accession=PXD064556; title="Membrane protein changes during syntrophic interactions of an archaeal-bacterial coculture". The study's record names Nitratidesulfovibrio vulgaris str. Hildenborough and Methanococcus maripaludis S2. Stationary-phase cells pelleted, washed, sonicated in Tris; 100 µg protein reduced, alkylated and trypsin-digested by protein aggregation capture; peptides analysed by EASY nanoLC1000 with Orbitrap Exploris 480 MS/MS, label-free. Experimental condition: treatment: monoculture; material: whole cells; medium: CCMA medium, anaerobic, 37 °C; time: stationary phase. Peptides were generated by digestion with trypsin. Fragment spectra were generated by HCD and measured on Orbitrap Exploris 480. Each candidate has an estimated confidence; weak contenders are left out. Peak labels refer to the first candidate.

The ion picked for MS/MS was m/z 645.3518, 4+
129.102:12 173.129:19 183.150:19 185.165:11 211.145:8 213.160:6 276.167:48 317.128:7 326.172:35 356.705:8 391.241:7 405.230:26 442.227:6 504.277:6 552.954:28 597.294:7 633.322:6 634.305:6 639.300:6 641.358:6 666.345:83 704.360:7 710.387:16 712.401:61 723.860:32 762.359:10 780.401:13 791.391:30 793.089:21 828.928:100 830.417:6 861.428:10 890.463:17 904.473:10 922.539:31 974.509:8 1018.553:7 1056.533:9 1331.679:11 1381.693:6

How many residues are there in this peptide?
Length: 24 residues.

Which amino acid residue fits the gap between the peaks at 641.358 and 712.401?
The difference is 71.043, which corresponds to alanine (A), residue mass 71.037.

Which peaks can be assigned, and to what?
276.167 is y2, 504.277 is y4, 633.322 is y5, 704.360 is y6, 791.391 is y7, 890.463 is y8, 1018.553 is y9, 1331.679 is y12, 666.345 is y12^2, 723.860 is y13^2, 780.401 is y14^2, 828.928 is y15^2, 552.954 is y15^3, 213.160 is b2, 641.358 is b6, 712.401 is b7, 356.705 is b7^2, 405.230 is b8^2, 922.539 is b9, 185.165 is a2, 183.150 is internal-PL-CO, 211.145 is internal-PL, 326.172 is internal-PLD, 442.227 is internal-PSEK, 639.300 is internal-PLDPSE

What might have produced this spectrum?
VLNKADAPLPLDPSEKVSAEIDTR (confidence 0.99)
Probably co-isolated: NAMLVQMAEQR (2+, m/z 645.82): 317.128 is b3, 762.359 is y6, 861.428 is y7, 974.509 is y8